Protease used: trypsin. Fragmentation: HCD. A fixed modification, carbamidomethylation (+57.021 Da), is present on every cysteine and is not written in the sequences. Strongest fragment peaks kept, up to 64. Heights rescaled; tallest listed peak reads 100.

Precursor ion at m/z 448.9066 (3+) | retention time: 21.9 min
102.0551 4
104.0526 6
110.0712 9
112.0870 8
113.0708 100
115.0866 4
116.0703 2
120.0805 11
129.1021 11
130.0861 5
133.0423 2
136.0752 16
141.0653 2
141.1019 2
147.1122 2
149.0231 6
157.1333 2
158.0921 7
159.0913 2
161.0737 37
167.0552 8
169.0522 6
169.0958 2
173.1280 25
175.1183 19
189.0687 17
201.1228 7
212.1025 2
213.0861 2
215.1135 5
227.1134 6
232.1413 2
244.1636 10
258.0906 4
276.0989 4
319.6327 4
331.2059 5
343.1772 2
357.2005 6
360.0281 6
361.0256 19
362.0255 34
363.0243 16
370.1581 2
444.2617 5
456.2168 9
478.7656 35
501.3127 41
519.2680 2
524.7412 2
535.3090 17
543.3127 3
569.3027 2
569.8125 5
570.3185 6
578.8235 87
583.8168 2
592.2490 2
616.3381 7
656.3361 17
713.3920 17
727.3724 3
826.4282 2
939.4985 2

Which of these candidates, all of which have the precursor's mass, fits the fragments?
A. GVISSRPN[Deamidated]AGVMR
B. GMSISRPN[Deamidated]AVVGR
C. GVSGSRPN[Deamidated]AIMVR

Candidate B, GMSISRPN[Deamidated]AVVGR.

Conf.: confident
Assignments:
mz,ion
175.1183,y1
232.1413,y2
331.2059,y3
501.3127,y5
616.3381,y6
713.3920,y7
357.2005,y7^2+
478.7656,y9^2+
535.3090,y10^2+
578.8235,y11^2+
189.0687,b2
276.0989,b3
158.0921,y1-NH3
215.1135,y2-NH3
939.4985,y9-NH3
569.8125,y11-H2O^2+
258.0906,b3-H2O
161.0737,a2
173.1280,int(SI-CO)
201.1228,int(SI)
213.0861,int(PN[Deamidated])
456.2168,int(SRPN[Deamidated])
104.0526,imm(M)
112.0870,imm(R-NH3)
570.3185,y11-H2O^2+ iso1